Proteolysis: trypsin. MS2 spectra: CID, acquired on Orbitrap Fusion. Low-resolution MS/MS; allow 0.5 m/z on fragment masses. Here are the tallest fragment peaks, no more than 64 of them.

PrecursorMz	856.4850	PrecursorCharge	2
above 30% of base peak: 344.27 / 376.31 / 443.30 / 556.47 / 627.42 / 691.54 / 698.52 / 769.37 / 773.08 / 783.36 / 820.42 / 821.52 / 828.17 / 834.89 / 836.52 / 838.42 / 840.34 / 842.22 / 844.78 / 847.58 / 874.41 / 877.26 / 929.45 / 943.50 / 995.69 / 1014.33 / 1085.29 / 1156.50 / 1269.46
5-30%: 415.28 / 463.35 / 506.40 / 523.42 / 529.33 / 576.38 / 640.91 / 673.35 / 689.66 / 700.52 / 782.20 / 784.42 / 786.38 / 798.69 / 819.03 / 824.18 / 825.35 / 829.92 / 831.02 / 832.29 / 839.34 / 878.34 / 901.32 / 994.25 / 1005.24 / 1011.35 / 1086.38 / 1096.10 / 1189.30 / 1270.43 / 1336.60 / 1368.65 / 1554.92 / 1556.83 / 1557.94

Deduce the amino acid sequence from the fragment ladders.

The precursor at m/z 856.4850, charge 2+, has a neutral mass of 1710.955 Da.

y ladder from the C-terminus, baseline water + proton = 19.018:
y1 376.31: +357.29 = K(+229.16)
y2 523.42: +147.11 = F
y4 783.36: +259.94 = tentatively E + M, or F + L/I, or L/I + M(+15.99), or P + Y, order unknown
y5 943.50: +160.14 = C(+57.02)
y6 1014.33: +70.83 = A
y7 1085.29: +70.96 = A
y8 1156.50: +71.21 = A
y9 1269.46: +112.96 = L/I
y10 1368.65: +99.19 = V
Going from the last y ion to the whole peptide (MH+): 343.31 = N with the terminal +229.16

Stepping through the b ions from the N-terminus, beginning from a proton (1.007):
b1 344.27: +343.26 = N with the terminal +229.16
b2 443.30: +99.03 = V
b3 556.47: +113.17 = L/I
b4 627.42: +70.95 = A
b5 698.52: +71.10 = A
b6 769.37: +70.85 = A
b7 929.45: +160.08 = C(+57.02)
b? 1336.60: +407.15 = an unassigned stretch
Between the last b ion and the whole peptide (MH+ - H2O): 357.35 = K(+229.16)

Partial sequence: [+229.1629]-NVLAAAC[+57.0215](259.94 Da)FK[+229.1629]. L = Leu or Ile.

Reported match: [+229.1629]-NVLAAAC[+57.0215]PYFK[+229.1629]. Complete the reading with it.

PY accounts for the 259.94 gap (calc. 260.116).
The peptide's calculated mass is 1710.953 Da.

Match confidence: very high, 99%
Fragment assignments: 376.31 (y1), 523.42 (y2), 783.36 (y4), 943.50 (y5), 1014.33 (y6), 1085.29 (y7), 1156.50 (y8), 1269.46 (y9), 1368.65 (y10), 344.27 (b1), 443.30 (b2), 556.47 (b3), 627.42 (b4), 698.52 (b5), 769.37 (b6), 929.45 (b7), 1336.60 (b10), 506.40 (y2-NH3), 415.28 (a2), 847.58 (precursor-H2O^2), 784.42 (y4 13C), 1086.38 (y7 13C), 1270.43 (y9 13C)